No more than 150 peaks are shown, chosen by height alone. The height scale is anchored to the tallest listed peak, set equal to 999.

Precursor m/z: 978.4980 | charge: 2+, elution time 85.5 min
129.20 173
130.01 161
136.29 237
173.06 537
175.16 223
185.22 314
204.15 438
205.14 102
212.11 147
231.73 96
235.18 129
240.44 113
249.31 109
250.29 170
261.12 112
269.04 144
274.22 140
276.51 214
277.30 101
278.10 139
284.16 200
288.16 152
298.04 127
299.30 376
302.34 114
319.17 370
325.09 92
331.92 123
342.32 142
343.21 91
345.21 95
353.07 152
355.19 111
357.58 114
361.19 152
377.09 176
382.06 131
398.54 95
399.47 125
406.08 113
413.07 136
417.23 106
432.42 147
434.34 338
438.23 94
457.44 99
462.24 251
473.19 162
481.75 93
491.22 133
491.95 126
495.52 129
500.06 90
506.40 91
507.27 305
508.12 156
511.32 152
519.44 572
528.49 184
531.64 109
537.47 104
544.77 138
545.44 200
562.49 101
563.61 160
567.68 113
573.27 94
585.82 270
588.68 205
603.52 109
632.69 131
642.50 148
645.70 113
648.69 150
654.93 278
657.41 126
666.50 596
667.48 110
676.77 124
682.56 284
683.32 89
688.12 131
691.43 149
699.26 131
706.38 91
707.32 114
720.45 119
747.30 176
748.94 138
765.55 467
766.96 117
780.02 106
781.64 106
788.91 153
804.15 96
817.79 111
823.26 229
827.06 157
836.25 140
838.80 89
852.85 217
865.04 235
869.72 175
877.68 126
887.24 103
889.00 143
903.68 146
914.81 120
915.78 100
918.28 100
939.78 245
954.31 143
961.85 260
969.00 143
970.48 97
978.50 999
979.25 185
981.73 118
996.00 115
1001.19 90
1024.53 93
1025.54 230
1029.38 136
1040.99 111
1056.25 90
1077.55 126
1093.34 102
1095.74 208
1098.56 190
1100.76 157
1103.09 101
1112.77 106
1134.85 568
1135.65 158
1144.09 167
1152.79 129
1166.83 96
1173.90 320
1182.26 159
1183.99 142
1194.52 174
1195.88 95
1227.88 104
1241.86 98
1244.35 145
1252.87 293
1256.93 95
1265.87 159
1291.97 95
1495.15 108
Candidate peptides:
1) LANYTQMGGGVVVFSLDGK 99%
Modifications: none
Formula: C87H138N22O27S
Precursor error: -0.4 ppm
Bond coverage: 11 of 18
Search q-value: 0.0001
Residues whose order the peaks leave open: L1-A2, T5-Q6, G8-V12, G18-K19
Matched peaks: y2 at 204.15; y3 at 319.17; y4 at 432.42; y5 at 519.44; y6 at 666.50; y7 at 765.55; y12 at 1134.85; y13 at 1265.87; b2 at 185.22; b3 at 299.30; b4 at 462.24; b6 at 691.43; y1-H2O at 129.20; b5-H2O at 545.44; a4 at 434.34; Imm-Y at 136.29; y6 iso1 at 667.48; y12 iso1 at 1135.65

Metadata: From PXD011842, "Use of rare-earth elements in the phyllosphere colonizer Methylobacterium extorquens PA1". Sample species: Methylorubrum extorquens PA1. The sample: strain: PA1; material: bacterial cells. The peptides come from proteins digested with trypsin. Run on Orbitrap Fusion, fragmented with HCD. Fragments were measured at unit resolution, so match them within 0.5 m/z.